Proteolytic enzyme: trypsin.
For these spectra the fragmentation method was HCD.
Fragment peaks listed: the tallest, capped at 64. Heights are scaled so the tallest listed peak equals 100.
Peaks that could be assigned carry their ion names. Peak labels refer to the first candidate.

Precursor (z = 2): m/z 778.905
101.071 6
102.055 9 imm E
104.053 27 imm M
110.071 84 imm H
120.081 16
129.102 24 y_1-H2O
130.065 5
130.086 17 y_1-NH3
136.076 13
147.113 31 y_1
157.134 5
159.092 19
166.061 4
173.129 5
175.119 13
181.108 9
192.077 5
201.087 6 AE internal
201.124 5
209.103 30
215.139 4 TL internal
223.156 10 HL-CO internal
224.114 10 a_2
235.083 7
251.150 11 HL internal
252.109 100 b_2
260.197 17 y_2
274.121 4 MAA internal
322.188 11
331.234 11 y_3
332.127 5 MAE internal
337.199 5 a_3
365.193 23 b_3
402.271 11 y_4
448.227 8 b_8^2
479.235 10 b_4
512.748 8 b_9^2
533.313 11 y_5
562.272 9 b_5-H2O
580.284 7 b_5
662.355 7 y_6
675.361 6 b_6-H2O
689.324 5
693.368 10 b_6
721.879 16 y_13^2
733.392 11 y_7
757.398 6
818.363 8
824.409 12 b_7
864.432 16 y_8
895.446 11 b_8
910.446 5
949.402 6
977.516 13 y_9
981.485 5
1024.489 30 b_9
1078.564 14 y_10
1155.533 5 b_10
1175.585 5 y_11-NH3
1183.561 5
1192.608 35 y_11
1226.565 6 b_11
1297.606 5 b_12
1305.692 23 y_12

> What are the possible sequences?
1. (+43.01)-AHLNTLMAEMAALK 85%
2. something unlisted 15%

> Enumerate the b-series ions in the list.
b2, b3, b4, b5, b6, b7, b8, b9, b10, b11 and b12.

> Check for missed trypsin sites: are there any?
No missed sites.

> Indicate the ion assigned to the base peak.
m/z 252.109 is b_2: the first 2 residues (AH), charge 1+.

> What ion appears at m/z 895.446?
That's b_8 at m/z 895.446, in other words the first 8 residues (AHLNTLMA), charge 1+.